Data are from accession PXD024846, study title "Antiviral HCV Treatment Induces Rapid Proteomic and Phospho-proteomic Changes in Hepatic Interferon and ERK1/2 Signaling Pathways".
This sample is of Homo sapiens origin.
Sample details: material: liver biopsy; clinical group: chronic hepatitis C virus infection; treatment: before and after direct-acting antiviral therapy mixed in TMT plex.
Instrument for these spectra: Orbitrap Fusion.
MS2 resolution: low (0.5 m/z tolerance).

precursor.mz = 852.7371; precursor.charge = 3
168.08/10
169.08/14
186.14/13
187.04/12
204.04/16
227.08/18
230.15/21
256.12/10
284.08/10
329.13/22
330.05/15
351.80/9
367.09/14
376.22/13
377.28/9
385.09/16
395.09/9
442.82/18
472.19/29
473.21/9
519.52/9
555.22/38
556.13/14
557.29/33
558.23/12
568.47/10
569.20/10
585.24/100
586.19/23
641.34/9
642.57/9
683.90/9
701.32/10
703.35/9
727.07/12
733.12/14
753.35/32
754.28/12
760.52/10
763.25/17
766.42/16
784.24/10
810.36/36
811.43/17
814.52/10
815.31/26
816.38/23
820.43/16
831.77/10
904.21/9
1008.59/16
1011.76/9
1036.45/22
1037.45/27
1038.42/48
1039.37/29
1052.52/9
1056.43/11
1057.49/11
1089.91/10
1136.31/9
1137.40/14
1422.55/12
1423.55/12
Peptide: [TMT6plex]-ANGLPAGPEPASEPGS[Phospho]PYPEGPR, firm, 98%
PTMs: a TMT 6/10/11-plex tag on the N-terminus and phosphorylation on S16
Formula: C106[13C]4H168N28[15N]O39P
Monoisotopic mass: 2555.1896 Da
Precursor mass error: -0.1 ppm
Share of listed intensity explained: 50%
Source protein: Pleckstrin homology domain-containing family A member 6 (PLEKHA6, Q9Y2H5)
Species: Homo sapiens
Observed mass: 2555.189 Da
Residues the ladder does not order: A1-G3, P5-A6, P8-E9, A11-E13, G15-S16, P17-Y18, P19-E20, G21-R23
Fragment annotation:
mz,ion
329.13,y(3)
555.22,y(5)
815.31,y(7)
1039.37,y(9)
1136.31,y(10)
1423.55,y(13)
472.19,b(3)
585.24,b(4)
753.35,b(6)
810.36,b(7)
1036.45,b(9)
442.82,y(8)-H3PO4^2+
1038.42,y(10)-H3PO4
703.35,y(13)-H2O^2+
1422.55,y(14)-H3PO4
557.29,a(4)
473.21,b(3) isotope
556.13,y(5) isotope
586.19,b(4) isotope
754.28,b(6) isotope
811.43,b(7) isotope